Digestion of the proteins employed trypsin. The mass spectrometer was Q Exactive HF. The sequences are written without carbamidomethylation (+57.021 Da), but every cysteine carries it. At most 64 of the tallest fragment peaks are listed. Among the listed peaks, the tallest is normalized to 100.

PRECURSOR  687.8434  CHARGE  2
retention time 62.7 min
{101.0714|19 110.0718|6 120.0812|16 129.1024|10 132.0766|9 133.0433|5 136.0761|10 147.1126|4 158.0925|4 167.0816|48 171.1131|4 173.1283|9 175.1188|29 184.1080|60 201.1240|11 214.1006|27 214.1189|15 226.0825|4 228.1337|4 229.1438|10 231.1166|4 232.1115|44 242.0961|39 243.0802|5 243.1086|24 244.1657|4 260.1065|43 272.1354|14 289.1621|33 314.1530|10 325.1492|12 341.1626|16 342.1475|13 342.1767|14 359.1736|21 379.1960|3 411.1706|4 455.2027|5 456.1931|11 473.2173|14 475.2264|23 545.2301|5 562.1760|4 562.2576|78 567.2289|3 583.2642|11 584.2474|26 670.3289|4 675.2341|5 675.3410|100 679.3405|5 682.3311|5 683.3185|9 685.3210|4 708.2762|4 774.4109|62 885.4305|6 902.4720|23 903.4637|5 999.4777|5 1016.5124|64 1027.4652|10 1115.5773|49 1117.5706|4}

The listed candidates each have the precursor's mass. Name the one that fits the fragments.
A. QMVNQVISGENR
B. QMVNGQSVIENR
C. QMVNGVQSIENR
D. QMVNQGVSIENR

Answer: A (QMVNQVISGENR). Matched ions (b and y): 12 for A, 8 for B, 8 for C and 9 for D.

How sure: 0.99
Annotation:
675.3410,y6
562.2576,y5
1016.5124,y9
774.4109,y7
1115.5773,y10
232.1115,a2
260.1065,b2
242.0961,b2-H2O
289.1621,y2
175.1188,y1
584.2474,b5-NH3
243.1086,int(NQ)
902.4720,y8
475.2264,y4
359.1736,b3
101.0714,a1
341.1626,b3-H2O
214.1189,int(VN)
272.1354,y2-NH3
342.1767,int(VNQ)
473.2173,b4
342.1475,b3-NH3
456.1931,b4-NH3
583.2642,b5-H2O
201.1240,int(IS)
683.3185,b6-NH3
173.1283,int(IS-CO)
455.2027,b4-H2O
999.4777,y9-NH3
243.0802,b2-NH3
682.3311,b6-H2O
545.2301,y5-NH3
158.0925,y1-NH3
228.1337,int(QV)
231.1166,int(MV)
379.1960,y7-NH3^2